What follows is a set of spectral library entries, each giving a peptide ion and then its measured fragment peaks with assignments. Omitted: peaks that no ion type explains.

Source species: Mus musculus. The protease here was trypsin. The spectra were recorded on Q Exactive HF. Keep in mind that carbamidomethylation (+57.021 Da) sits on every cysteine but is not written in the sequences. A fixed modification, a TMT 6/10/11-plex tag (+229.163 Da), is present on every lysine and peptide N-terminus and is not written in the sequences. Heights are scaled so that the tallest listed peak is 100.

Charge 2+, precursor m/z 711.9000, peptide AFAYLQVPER
	101.072; 7 <imm(Q)>
	112.087; 2 <imm(R-NH3)>
	120.081; 15 <imm(F)>
	136.076; 13 <imm(Y)>
	158.093; 5 <y1-NH3>
	175.119; 29 <y1>
	230.171; 100 <cleaved tag>
	273.213; 15 <a1>
	287.136; 2 <y2-NH3>
	301.208; 19 <b1>
	382.177; 7 <int FAY>
	384.188; 19 <y3-NH3>
	401.216; 15 <y3>
	405.215; 3 <int YLQ>
	420.282; 6 <a2>
	448.277; 12 <b2>
	491.321; 3 <a3>
	500.281; 2 <y4>
	519.313; 23 <b3>
	654.381; 3 <a4>
	682.378; 36 <b4>
	741.429; 2 <y6>
	795.465; 16 <b5>
	904.487; 2 <y7>
	923.517; 13 <b6>
	975.524; 5 <y8>
	1122.602; 9 <y9>
Estimated probability: 90%

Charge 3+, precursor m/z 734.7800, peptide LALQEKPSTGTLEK
	230.171; 100 <cleaved tag>
	315.260; 18 <a1>
	343.255; 34 <b1>
	376.276; 19 <y1>
	386.297; 2 <a2>
	414.292; 10 <b2>
	487.308; 2 <y2-H2O>
	499.382; 1 <a3>
	505.318; 4 <y2>
	527.377; 6 <b3>
	571.373; 5 <b6++>
	618.406; 3 <y3>
	627.440; 1 <a4>
	655.432; 4 <b4>
	702.427; 4 <y4-NH3>
	709.938; 2 <y9++>
	719.452; 1 <y4>
	756.486; 2 <a5>
	776.473; 3 <y5>
	784.477; 5 <b5>
	792.971; 1 <b11++>
	877.520; 2 <y6>
	964.554; 2 <y7>
	1043.599; 2 <y8-H2O>
	1061.607; 9 <y8>
Estimated probability: 90%